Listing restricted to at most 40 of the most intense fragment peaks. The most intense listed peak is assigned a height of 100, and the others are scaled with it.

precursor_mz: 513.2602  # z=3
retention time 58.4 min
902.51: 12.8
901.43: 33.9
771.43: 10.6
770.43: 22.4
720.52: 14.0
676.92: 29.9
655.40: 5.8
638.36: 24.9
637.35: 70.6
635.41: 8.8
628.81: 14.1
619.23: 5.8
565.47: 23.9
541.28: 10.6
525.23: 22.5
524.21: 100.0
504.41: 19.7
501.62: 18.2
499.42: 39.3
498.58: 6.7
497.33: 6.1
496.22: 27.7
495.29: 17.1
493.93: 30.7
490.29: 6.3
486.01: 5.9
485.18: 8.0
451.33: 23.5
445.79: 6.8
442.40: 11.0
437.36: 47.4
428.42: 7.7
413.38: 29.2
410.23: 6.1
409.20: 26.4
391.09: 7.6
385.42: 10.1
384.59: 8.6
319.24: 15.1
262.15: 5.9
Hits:
- ADKIINDMLDFSR (prob. 0.99)
Chemical formula: C66H108N18O22S; Error: -1.2 ppm; Bond coverage: 8 of 12; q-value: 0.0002; Neutral mass: 1536.759 Da; Stretches of unproven order: A1-I4, S12-R13
Matched peaks:
y2+ 262.15
y5++ or b6-H2O++ 319.24
y6++ 384.59
y3+ 409.20
b4+ 428.42
y7++ or b8-H2O++ 442.40
b8++ or y11+++ 451.33
y8-H2O++ 490.29
y8++ 499.42
y4+ 524.21
y4+ 13C 525.23
b5+ 541.28
b10++ 565.47
y5-H2O+ 619.23
y5+ 637.35
y5+ 13C 638.36
b6+ 655.40
b7+ 770.43
b7+ 13C 771.43
b8+ 901.43
b8+ 13C 902.51

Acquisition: Sample conditions: run type: fraction series; organism: Methanosaeta and Candidatus Velamenicoccus archaeovorus (enrichment culture); material: cells; medium: methanogenic medium with limonene as carbon source; extract: 10 000 S pellet (10kS cells); fraction: gel slice 04. Proteolytic enzyme: trypsin. Spectra were acquired by CID fragmentation; the instrument was LTQ Orbitrap Velos. Fragment tolerance: 0.5 m/z.